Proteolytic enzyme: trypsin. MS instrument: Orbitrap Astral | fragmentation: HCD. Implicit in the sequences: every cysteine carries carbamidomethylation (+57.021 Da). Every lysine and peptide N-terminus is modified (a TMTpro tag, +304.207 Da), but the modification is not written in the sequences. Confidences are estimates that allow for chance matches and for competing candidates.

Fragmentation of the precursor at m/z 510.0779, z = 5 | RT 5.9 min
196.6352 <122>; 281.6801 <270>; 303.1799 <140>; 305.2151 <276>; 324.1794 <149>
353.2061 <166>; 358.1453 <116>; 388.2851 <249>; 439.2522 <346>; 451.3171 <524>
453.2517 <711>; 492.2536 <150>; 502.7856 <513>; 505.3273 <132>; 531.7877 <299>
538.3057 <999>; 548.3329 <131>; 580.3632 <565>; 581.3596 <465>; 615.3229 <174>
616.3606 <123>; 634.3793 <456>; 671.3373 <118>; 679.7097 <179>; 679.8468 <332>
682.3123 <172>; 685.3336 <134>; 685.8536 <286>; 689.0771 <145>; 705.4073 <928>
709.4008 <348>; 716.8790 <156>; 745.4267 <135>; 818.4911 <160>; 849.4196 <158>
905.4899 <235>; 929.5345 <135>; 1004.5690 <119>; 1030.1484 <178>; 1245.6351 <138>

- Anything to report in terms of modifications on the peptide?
  Nope.

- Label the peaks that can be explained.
  - tag ion, 305.2151
- b5^2, 453.2517
- y4-18, 492.2536
- b6^2, 502.7856
- b7^2, 538.3057
- y8^2, 615.3229
- y9-17^2, 671.3373
- b13^3, 679.7097
- y9^2, 679.8468
- y6, 682.3123
- b10^2, 716.8790
- b5, 905.4899
- b6, 1004.5690

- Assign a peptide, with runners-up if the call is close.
  RDTVEVALEDKGDSTFR
Certainty: near certain

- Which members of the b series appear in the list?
  b5, b6, b7, b10 and b13.

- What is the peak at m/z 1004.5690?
  The peak at m/z 1004.5690 comes from b6, that is, the first 6 residues (RDTVEV), charge 1+.